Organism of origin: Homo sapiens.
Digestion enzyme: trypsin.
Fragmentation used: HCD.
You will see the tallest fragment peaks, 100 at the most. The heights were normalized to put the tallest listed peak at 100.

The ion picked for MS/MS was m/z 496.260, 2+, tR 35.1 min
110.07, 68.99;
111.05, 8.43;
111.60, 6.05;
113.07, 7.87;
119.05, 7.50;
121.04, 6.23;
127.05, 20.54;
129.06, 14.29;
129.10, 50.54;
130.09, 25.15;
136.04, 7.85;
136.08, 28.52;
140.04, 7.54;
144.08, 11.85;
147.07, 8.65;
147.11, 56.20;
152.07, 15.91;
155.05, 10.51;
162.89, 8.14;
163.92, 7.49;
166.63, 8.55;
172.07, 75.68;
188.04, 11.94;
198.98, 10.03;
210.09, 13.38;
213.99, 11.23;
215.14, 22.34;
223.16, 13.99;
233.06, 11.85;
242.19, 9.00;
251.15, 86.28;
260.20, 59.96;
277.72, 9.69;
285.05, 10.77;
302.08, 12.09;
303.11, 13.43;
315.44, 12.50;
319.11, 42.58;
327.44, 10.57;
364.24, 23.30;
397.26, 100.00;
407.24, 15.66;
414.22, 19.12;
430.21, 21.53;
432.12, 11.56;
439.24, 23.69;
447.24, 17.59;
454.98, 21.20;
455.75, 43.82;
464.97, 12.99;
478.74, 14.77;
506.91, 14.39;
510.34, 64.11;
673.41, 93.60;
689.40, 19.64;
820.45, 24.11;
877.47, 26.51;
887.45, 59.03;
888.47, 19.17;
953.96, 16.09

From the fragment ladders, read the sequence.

With m/z 496.260 and charge 2+, the precursor has a neutral mass of 990.505 Da.

y ladder as read from the C-terminus, with water plus a proton (19.018) as the base:
y1 147.11: +128.09 = K
y2 260.20: +113.09 = L/I
y3 397.26: +137.06 = H
y4 510.34: +113.08 = L/I
y5 673.41: +163.07 = Y
y6 820.45: +147.04 = M(+15.99)
y7 877.47: +57.02 = G
From the end of the y ladder to the whole peptide (MH+): 114.04 = N

Reading from the N-terminal end, the b series starts at a proton (1.007):
b2 172.07: +171.06 = a gap consistent with G + N
b3 319.11: +147.04 = M(+15.99)

Calculated mass 990.496 Da; matched peptide NGM(+15.99)YLHLK. Note that the steps do not separate L from I.

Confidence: 99%
Peak identities:
ion	m/z
y1	147.11
y2	260.20
y3	397.26
y4	510.34
y5	673.41
y6	820.45
y7	877.47
y7++	439.24
b2	172.07
b3	319.11
y1-H2O	129.10
y1-NH3	130.09
y2-H2O	242.19
y7-CH4SO++	407.24
b2-NH3	155.05
b3-NH3	302.08
a2	144.08
internal LH-CO	223.16
internal LH	251.15
internal LHL	364.24
internal YLH	414.22
immonium H	110.07
immonium Y	136.08